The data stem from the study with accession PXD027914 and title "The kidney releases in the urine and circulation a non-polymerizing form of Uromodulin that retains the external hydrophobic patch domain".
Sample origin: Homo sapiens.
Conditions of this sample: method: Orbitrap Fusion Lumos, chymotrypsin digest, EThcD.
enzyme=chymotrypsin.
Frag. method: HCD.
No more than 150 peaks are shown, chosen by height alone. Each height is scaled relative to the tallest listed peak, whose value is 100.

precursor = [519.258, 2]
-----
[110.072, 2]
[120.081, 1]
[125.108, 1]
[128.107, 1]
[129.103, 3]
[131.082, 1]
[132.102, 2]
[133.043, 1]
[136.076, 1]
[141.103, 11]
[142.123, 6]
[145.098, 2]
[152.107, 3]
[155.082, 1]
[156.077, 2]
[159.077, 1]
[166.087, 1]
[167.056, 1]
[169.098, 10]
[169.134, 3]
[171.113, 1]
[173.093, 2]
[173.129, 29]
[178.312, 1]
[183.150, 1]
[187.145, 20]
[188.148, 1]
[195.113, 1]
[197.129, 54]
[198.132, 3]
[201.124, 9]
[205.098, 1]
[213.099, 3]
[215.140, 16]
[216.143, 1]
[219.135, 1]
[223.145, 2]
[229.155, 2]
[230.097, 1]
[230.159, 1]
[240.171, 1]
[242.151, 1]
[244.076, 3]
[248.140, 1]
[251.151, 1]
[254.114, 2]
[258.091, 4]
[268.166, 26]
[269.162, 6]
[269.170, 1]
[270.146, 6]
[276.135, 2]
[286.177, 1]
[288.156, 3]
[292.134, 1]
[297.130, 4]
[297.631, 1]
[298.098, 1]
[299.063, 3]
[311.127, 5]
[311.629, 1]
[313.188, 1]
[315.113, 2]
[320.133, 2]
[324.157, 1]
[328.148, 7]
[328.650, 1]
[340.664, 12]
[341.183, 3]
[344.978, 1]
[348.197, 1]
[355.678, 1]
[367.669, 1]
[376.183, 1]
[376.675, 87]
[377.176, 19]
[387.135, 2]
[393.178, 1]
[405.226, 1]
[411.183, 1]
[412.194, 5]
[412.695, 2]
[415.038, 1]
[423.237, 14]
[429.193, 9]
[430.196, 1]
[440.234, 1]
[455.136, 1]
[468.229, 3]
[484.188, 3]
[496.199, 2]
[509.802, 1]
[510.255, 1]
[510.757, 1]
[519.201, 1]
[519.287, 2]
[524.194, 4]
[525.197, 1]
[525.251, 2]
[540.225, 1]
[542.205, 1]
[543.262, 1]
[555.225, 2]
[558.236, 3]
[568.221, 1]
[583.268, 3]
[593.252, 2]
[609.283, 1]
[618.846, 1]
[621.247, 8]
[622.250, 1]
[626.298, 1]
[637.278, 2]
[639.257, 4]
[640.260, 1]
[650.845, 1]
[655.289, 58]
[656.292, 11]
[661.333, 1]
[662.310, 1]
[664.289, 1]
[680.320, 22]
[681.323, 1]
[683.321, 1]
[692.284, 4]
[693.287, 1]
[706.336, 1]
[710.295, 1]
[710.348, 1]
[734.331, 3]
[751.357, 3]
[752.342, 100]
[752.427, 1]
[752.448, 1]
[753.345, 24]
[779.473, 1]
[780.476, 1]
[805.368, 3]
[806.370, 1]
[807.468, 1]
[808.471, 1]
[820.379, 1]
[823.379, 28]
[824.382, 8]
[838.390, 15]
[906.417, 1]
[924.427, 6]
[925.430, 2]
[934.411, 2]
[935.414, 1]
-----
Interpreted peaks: 132.102 = y1 +L; 269.162 = y2 +H; 429.193 = y3 +C(cam); 558.236 = y4 +E; 655.289 = y5 +P; 328.148 = y5²⁺; 752.342 = y6 +P; 376.675 = y6²⁺; 823.379 = y7 +A; 412.194 = y7²⁺; 924.427 = y8 +T; 215.140 = b2 +LT; 286.177 = b3 +A; 906.417 = b8; 251.151 = y2-H2O; 411.183 = y3-H2O; 540.225 = y4-H2O; 637.278 = y5-H2O; 734.331 = y6-H2O; 367.669 = y6-H2O²⁺; 805.368 = y7-H2O; 197.129 = b2-H2O; 268.166 = b3-H2O; 187.145 = a2; 510.255 = precursor-H2O²⁺; 141.103 = int(AP-CO); 145.098 = int(TA-CO); 155.082 = int(TA-H2O); 169.098 = int(AP); 173.093 = int(TA); 195.113 = int(PP); 270.146 = int(TAP); 298.098 = int(C(cam)H); 324.157 = int(PPE); 387.135 = int(PEC(cam)); 484.188 = int(PPEC(cam)); 524.194 = int(PEC(cam)H); 621.247 = int(PPEC(cam)H); 110.072 = H immonium; 133.043 = C(cam) immonium; 188.148 = a2+i; 198.132 = b2-H2O+i; 216.143 = b2+i; 269.170 = b3-H2O+i; 328.650 = y5²⁺+i; 377.176 = y6²⁺+i; 412.695 = y7²⁺+i; 430.196 = y3+i; 510.757 = precursor-H2O²⁺+i; 525.197 = int(PEC(cam)H)+i; 622.250 = int(PPEC(cam)H)+i; 656.292 = y5+i; 753.345 = y6+i; 806.370 = y7-H2O+i; 824.382 = y7+i; 925.430 = y8+i
Best candidate: LTAPPEC(cam)HL
Posterior probability: 0.99
PTMs: carbamidomethylation on C7 | Monoisotopic mass: 1036.5012 Da | Share of listed intensity explained: 71% | Termini: one end was not made by the enzyme